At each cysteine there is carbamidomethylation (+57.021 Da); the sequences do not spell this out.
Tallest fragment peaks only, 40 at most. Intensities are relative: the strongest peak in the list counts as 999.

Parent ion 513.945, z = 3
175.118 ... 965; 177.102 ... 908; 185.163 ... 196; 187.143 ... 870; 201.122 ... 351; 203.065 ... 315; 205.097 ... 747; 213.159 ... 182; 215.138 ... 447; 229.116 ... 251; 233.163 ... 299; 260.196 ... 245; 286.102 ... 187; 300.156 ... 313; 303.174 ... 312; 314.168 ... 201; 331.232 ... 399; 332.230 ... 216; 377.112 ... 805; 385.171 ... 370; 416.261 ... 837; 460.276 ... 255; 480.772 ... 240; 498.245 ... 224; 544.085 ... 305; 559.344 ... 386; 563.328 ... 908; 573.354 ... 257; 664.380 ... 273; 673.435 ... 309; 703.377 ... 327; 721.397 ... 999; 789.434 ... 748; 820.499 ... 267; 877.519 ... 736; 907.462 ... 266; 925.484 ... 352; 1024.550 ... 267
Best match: DSVTLVGFGTFLQR
Confidence: 99%
Mods: none
Formula: C70H110N18O21
Monoisotopic mass: 1538.8093 Da
Matched intensity: 34%
Bond coverage: 9 of 13
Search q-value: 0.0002
Protein match: DNA-binding protein HU-alpha (hupA, Q9HTL0)
Residues: 40-53
Measured neutral mass: 1538.813 Da
Residues whose order the peaks leave open: D1-S2, V3-L5, G7-F8
What each peak is:
y1: 175.118
b2: 203.065
y2: 303.174
b4-H2O: 385.171
y3: 416.261
y4: 563.328
y5: 664.380
y6: 721.397
y8: 925.484
y9: 1024.550
Likely co-fragmented peptide: TCDYIVDTIEALK, charge 3, m/z 514.26; its peaks: y2 260.196, y3 331.232, b3 377.112, y4 460.276, y5 573.354, y7 789.434

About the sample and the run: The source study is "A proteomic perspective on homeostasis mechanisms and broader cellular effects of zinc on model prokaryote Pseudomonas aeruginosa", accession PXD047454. The sample was prepared from Pseudomonas aeruginosa PAO1. Experimental condition: material: cells; medium: M9 minimal medium; time: 16 h (mid-log phase). Digest: trypsin. The measurements were made on Q Exactive.